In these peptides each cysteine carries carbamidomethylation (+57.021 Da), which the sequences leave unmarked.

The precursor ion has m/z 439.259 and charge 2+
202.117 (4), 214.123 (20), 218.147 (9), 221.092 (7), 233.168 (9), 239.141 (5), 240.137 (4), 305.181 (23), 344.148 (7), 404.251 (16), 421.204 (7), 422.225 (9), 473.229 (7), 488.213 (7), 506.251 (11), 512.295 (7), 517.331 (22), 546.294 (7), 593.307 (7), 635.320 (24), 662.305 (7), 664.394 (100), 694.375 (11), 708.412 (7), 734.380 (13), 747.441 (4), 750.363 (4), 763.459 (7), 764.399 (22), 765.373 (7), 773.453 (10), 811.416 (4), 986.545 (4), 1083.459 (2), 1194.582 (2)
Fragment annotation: 218.147 is y2 +AK; 305.181 is y3 +S; 404.251 is y4 +V; 517.331 is y5 +I; 664.394 is y6 +F; 763.459 is y7 +V
Proposed sequence: NVFIVSAK (99%)
PTMs: none
Formula: C41H68N10O11
Calculated mass: 876.5069 Da
Explained intensity: 43%
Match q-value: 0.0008
Source protein: 3-ketoacyl-CoA thiolase, mitochondrial (GSONMT00004291001, A0A060X5Z4)
Protein's organism: Oncorhynchus mykiss
Measured neutral mass: 876.503 Da
Stretches of unproven order: A7-K8

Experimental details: Biological source: Oncorhynchus mykiss. The sample: material: posterior intestinal mucosa; treatment: Yersinia ruckeri biotype 2 (A7959-11) bath exposure; time: 3 days post exposure; extract: FASP tryptic digest. Proteolytic enzyme: trypsin. The measurements were made on TripleTOF 5600.